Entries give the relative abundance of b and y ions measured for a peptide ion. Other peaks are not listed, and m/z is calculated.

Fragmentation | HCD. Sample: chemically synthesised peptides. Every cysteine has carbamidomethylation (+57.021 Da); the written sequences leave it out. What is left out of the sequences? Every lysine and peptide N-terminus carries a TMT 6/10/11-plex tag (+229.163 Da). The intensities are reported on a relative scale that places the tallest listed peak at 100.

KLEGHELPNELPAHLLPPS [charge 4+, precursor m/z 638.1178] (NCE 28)
(203.10 : 21) <y2+>,
(300.16 : 100) <y3+>,
(341.88 : 1) <b5+++>,
(384.90 : 9) <b6+++>,
(413.24 : 2) <y4+>,
(415.28 : 2) <b3++>,
(422.59 : 7) <b7+++>,
(492.96 : 5) <b9+++>,
(512.32 : 5) <b5++>,
(535.97 : 35) <b10+++>,
(573.67 : 12) <b11+++>,
(576.84 : 20) <b6++>,
(629.70 : 4) <b13+++>,
(633.38 : 49) <b7++>,
(675.38 : 52) <b14+++>,
(713.08 : 63) <b15+++>,
(750.77 : 74) <b16+++>,
(783.12 : 2) <b17+++>,
(803.45 : 17) <b10++>,
(831.47 : 10) <y8+>,
(860.00 : 16) <b11++>,
(944.04 : 8) <b13++>,
(944.56 : 15) <y9+>,
(1284.69 : 2) <y12+>

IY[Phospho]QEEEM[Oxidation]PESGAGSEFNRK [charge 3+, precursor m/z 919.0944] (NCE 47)
(343.25 : 100) <b1+>,
(376.28 : 54) <y1+>,
(397.25 : 10) <y4++>,
(461.77 : 5) <y5++>,
(532.38 : 8) <y2+>,
(586.28 : 60) <b2+>,
(597.83 : 9) <y9++>,
(641.34 : 13) <y10++>,
(646.42 : 3) <y3+>,
(714.34 : 45) <b3+>,
(754.39 : 11) <y12++>,
(793.49 : 9) <y4+>,
(843.39 : 56) <b4+>,
(972.43 : 35) <b5+>,
(1009.56 : 4) <y6+>,
(1066.58 : 6) <y7+>,
(1101.47 : 18) <b6+>,
(1194.64 : 10) <y9+>,
(1281.67 : 14) <y10+>,
(1410.72 : 5) <y11+>,
(1507.77 : 9) <y12+>

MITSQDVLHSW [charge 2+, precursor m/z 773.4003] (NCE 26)
(205.10 : 3) <y1+>,
(292.13 : 5) <y2+>,
(429.19 : 28) <y3+>,
(474.29 : 4) <b2+>,
(542.27 : 8) <y4+>,
(627.84 : 69) <b9++>,
(641.34 : 7) <y5+>,
(671.36 : 71) <b10++>,
(905.46 : 37) <b6+>,
(1004.53 : 43) <b7+>,
(1117.61 : 100) <b8+>,
(1254.67 : 4) <b9+>

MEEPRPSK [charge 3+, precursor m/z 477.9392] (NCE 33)
(280.68 : 2) <y3++>,
(361.21 : 3) <b1+>,
(376.28 : 3) <y1+>,
(407.26 : 100) <y5++>,
(436.73 : 7) <b5++>,
(463.31 : 2) <y2+>,
(471.78 : 3) <y6++>,
(490.25 : 11) <b2+>,
(536.30 : 1) <y7++>,
(560.36 : 19) <y3+>,
(619.30 : 40) <b3+>

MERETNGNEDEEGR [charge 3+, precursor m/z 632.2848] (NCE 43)
(175.12 : 58) <y1+>,
(232.14 : 100) <y2+>,
(323.68 : 8) <b3++>,
(361.18 : 33) <y3+>,
(388.20 : 7) <b4++>,
(490.23 : 74) <y4+>,
(495.75 : 10) <b6++>,
(524.26 : 10) <b7++>,
(581.28 : 10) <b8++>,
(605.25 : 31) <y5+>,
(645.80 : 31) <b9++>,
(703.30 : 93) <y12++>,
(734.30 : 15) <y6+>,
(767.84 : 39) <b11++>,
(832.36 : 11) <b12++>,
(860.87 : 13) <b13++>,
(905.36 : 21) <y8+>,
(1019.40 : 8) <y9+>,
(1249.49 : 10) <y11+>